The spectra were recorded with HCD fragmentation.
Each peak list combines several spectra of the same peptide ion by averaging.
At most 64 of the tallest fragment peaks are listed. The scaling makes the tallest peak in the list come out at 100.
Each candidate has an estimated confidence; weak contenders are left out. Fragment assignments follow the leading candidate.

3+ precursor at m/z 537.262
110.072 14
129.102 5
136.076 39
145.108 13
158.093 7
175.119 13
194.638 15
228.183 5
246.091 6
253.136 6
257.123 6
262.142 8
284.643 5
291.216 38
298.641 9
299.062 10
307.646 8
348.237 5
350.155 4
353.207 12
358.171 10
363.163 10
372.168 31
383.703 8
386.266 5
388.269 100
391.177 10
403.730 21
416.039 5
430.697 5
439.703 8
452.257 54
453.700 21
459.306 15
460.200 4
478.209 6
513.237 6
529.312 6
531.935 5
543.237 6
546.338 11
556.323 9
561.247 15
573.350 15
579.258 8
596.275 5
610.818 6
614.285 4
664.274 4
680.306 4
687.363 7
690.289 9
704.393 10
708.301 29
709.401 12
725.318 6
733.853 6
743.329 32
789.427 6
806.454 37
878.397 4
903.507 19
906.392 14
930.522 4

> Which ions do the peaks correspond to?
110.07: H immonium
136.08: Y immonium
145.11: intact tag
194.64: y2^2+
246.09: int MN
257.12: b3^2+
291.22: y1
298.64: b4-H2O^2+
307.65: b4^2+
353.21: b2
363.16: b5-H2O^2+
372.17: b5^2+
388.27: y2
453.70: b6^2+
459.31: y3
513.24: b3
556.32: y4-NH3
573.35: y4
596.28: b4-H2O
614.29: b4
687.36: y5-NH3
704.39: y5
725.32: b5-H2O
743.33: b5
878.40: a6
906.39: b6

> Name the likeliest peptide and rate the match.
(itraq4)-AHC(cam)TEYMNAPK(itraq4)
Conf.: 0.99

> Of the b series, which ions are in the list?
b2, b3, b4, b5 and b6.

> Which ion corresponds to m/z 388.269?
That's y2 at m/z 388.269, in other words the last 2 residues (PK), charge 1+.

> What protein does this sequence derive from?
Fructose-bisphosphate aldolase (FBPA, Q7KQL9), residues 2 to 12.